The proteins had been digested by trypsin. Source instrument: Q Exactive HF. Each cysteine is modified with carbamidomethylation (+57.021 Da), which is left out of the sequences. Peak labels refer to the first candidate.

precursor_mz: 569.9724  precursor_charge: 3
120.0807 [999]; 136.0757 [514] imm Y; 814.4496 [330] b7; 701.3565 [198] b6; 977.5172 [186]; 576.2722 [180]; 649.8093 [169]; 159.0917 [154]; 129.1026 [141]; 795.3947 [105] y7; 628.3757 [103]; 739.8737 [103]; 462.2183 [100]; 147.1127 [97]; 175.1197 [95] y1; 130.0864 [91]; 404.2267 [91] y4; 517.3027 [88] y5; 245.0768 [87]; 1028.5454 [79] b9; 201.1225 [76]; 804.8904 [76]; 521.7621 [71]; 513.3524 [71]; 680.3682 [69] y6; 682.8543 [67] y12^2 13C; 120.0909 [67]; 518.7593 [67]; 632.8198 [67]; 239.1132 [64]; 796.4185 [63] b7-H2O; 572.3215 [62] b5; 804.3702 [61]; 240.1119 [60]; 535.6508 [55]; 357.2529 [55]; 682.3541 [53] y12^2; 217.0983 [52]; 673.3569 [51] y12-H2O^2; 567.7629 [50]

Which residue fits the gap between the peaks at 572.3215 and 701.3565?
The interval measures 129.0350 and matches glutamate (E), residue mass 129.0426.

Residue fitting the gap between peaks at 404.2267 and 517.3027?
Gap 113.0760: leucine or isoleucine (L/I), residue mass 113.0841.

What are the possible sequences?
RSTLNELVDYITAGR, confident

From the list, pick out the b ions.
b5, b6, b7 and b9.